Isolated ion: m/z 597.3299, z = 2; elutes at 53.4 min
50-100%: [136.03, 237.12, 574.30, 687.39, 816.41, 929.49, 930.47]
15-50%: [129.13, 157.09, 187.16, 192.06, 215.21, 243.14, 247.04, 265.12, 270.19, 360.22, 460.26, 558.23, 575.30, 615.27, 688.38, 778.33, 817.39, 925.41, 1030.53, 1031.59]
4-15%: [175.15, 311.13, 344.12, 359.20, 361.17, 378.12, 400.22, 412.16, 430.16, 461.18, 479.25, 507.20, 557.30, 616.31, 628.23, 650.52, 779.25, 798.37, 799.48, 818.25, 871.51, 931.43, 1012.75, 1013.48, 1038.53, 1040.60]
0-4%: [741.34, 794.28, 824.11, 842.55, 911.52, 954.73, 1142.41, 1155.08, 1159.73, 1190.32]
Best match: YTLEINTLAR
Probability: 99%
PTMs: none
Calculated monoisotopic mass: 1192.6452 Da
Error: +0.0 ppm
Bond coverage: 8 of 9
Residues the ladder does not order: L8-A9
Assigned peaks: 157.09 y1-H2O, 175.15 y1, 237.12 a2, 247.04 b2-H2O, 265.12 b2, 344.12 y6^2, 359.20 y3, 360.22 b3-H2O, 378.12 b3, 460.26 y4, 461.18 y4 isotope, 479.25 a4, 507.20 b4, 557.30 y5-NH3, 574.30 y5, 575.30 y5 isotope, 687.39 y6, 688.38 y6 isotope, 798.37 y7-H2O, 816.41 y7, 817.39 y7 isotope, 911.52 y8-H2O, 929.49 y8, 930.47 y8 isotope, 1013.48 y9-NH3, 1030.53 y9, 1031.59 y9 isotope

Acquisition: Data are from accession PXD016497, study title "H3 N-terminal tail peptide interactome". Species: Xenopus laevis. Recorded for this sample: material: egg extract; extract: biotinylated H3.3 N-terminal tail peptide pull-down, streptavidin beads. The enzyme used for digestion was trypsin. Fragmentation by HCD; spectra measured on Orbitrap Fusion. Fragments were measured at unit resolution, so match them within 0.5 m/z.